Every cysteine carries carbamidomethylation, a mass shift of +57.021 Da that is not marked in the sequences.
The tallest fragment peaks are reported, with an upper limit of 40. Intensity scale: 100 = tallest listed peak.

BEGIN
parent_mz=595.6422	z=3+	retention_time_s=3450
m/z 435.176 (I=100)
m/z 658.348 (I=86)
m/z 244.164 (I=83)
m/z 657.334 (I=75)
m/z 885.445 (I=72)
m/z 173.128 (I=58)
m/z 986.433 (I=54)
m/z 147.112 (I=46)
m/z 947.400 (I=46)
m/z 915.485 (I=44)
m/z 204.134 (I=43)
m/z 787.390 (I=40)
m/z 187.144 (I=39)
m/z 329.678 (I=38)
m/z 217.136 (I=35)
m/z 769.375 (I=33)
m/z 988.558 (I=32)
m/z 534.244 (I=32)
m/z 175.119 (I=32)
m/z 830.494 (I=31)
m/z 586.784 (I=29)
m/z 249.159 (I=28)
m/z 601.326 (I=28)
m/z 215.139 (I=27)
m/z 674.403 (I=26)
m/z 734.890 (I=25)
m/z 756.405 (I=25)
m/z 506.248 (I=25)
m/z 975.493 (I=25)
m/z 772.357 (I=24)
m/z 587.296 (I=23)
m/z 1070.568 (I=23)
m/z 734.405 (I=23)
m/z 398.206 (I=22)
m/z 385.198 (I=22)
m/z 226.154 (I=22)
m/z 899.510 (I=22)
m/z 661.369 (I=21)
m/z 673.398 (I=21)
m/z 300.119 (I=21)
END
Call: TSEFHLGLIEGPDKNK - very high, 99%
Formula: C79H125N21O26
Monoisotopic mass: 1783.9105 Da
Intensity explained: 30%
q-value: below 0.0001
Organism: Homo sapiens
Precursor neutral mass: 1783.905 Da
Identified fragments:
| m/z | ion |
|---|---|
| 147.11 | y(1) |
| 300.12 | b(3)-H2O |
| 329.68 | y(6)++ |
| 385.20 | y(7)-H2O++ |
| 601.33 | y(5) |
| 658.35 | y(6) |
| 734.41 | y(13)++ |
| 769.38 | y(7)-H2O |
| 772.36 | b(7) |
| 787.39 | y(7) |
| 885.45 | b(8) |
| 1070.57 | y(10) |

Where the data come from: The sample was taken from Homo sapiens. Recorded for this sample: material: retinal pigment epithelium, organelle-enriched fraction; clinical group: no AMD (Minnesota Grading System stage 1). Digestion of the proteins employed trypsin. The instrument was Orbitrap Fusion Lumos.